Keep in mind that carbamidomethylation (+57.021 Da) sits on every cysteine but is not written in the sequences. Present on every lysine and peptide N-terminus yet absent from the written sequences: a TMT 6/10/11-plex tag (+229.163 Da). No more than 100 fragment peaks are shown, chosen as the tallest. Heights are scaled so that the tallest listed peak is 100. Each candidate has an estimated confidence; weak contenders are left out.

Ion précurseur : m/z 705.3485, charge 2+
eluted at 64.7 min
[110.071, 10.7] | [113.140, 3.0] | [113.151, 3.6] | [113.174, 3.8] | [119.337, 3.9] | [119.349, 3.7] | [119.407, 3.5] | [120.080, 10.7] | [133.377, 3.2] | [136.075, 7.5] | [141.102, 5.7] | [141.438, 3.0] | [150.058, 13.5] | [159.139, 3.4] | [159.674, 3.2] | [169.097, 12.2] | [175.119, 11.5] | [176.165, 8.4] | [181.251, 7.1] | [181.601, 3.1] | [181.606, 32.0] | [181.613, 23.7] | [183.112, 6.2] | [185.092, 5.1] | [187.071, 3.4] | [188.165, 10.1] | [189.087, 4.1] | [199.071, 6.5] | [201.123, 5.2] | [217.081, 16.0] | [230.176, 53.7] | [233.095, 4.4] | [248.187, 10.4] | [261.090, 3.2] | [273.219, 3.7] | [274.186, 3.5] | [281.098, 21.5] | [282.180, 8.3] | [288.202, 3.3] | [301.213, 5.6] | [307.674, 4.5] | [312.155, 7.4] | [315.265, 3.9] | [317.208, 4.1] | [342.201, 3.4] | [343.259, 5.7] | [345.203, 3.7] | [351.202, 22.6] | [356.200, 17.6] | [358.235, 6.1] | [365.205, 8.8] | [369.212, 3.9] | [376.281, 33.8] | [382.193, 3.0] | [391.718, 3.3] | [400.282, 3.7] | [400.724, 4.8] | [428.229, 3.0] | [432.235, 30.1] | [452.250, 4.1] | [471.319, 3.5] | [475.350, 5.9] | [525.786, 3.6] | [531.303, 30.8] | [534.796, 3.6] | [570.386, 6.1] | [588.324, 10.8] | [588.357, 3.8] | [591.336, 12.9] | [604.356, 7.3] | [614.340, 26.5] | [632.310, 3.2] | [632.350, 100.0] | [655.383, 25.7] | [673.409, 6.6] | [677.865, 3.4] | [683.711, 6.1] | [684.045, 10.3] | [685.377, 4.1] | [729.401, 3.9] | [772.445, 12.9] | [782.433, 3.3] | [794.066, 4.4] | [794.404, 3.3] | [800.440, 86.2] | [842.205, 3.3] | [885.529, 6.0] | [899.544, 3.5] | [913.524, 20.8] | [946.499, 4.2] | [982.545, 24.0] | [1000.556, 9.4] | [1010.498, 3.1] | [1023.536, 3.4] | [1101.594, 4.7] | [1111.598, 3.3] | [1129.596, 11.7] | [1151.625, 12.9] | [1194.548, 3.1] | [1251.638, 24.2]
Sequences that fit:
1. SDVTPALSEMM (0.99)
Modifications: only the fixed ones
Formula: C56[13C]4H101N12[15N]O21S2
Theoretical neutral mass: 1408.6781 Da
Mass error: +3.1 ppm
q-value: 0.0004
Source protein: Ancillary SecYEG translocon subunit (yfgM, P76576)
Species: Escherichia coli
Termini: one end was not made by the enzyme
Ion assignments: 632.350 is b4; 800.440 is b6; 531.303 is b3; 432.235 is b2; 614.340 is b4-H2O; 982.545 is b8-H2O; 281.098 is y2; 913.524 is b7; 150.058 is y1; 772.445 is a6; 1129.596 is b9; 1000.556 is b8; 282.180 is internal-PAL; 604.356 is a4; 885.529 is a7; 317.208 is b1; 729.401 is b5; 782.433 is b6-H2O; 1111.598 is b9-H2O

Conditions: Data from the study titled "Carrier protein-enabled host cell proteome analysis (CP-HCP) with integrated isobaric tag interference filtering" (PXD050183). This one is from Escherichia coli. Conditions of this sample: strain: DH5-alpha; material: cell lysate digest; medium: LB broth. Proteolysis was carried out with trypsin. Acquisition: HCD on Orbitrap Fusion.